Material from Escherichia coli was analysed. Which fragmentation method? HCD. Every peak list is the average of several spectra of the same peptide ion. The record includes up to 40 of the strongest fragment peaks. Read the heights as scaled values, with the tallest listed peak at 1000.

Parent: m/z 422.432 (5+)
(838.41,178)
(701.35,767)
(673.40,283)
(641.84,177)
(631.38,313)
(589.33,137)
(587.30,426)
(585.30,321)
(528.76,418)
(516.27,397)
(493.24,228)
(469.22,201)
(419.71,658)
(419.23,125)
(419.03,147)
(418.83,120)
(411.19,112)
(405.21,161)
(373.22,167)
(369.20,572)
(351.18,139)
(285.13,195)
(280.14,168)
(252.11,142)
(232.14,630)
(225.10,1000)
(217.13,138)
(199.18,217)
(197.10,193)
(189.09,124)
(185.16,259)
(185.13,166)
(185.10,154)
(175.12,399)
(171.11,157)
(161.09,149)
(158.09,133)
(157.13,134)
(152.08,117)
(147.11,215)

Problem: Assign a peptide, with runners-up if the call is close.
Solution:
1. HSPFKTKIIAFHNAFHGR, 0.99

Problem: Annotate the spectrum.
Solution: 157.13 internal IA-CO, 158.09 y1-NH3, 175.12 y1, 185.10 y3(2+), 185.13 internal IA, 197.10 a2, 225.10 b2, 232.14 y2, 252.11 internal HN, 280.14 y7(3+), 285.13 internal FH, 351.18 y6(2+), 369.20 y3, 373.22 internal PFK, 405.21 b7-NH3(2+), 411.19 y7-NH3(2+), 418.83 precursor-H2O(5+), 419.03 precursor-NH3(5+), 419.23 precursor-NH3(5+) iso1, 419.71 y7(2+), 469.22 b4, 493.24 y8(2+), 516.27 y4, 528.76 y9(2+), 585.30 y10(2+), 587.30 y5, 641.84 y11(2+), 701.35 y6, 838.41 y7